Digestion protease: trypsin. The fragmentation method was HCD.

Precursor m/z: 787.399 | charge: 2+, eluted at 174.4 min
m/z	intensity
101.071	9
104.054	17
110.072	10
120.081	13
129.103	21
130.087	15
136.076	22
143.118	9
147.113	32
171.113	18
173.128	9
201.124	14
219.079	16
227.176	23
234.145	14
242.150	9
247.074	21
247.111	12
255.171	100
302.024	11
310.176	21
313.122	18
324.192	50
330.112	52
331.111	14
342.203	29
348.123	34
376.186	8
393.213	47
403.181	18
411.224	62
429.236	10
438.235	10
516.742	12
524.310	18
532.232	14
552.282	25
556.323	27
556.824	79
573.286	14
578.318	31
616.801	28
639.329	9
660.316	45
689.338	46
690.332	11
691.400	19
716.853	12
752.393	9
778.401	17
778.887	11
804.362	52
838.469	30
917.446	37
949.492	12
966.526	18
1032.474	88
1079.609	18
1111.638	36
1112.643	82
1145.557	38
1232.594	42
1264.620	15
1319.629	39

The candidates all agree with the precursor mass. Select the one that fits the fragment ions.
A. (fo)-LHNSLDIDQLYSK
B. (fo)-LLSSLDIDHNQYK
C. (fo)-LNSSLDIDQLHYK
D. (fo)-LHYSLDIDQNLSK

B ((fo)-LLSSLDIDHNQYK).

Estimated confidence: good
Identified fragments: 147.113 y(1) | 310.176 y(2) | 438.235 y(3) | 552.282 y(4) | 689.338 y(5) | 804.362 y(6) | 917.446 y(7) | 1032.474 y(8) | 516.742 y(8)²⁺ | 1145.557 y(9) | 573.286 y(9)²⁺ | 1232.594 y(10) | 616.801 y(10)²⁺ | 1319.629 y(11) | 660.316 y(11)²⁺ | 716.853 y(12)²⁺ | 255.171 b(2) | 342.203 b(3) | 429.236 b(4) | 1264.620 b(11) | 129.103 y(1)-H2O | 130.087 y(1)-NH3 | 324.192 b(3)-H2O | 411.224 b(4)-H2O | 524.310 b(5)-H2O | 639.329 b(6)-H2O | 227.176 a(2) | 778.401 precursor-H2O²⁺ | 778.887 precursor-NH3²⁺ | 173.128 int. LS-CO | 201.124 int. LS | 403.181 int. SSLD | 101.071 Q immonium | 110.072 H immonium | 136.076 Y immonium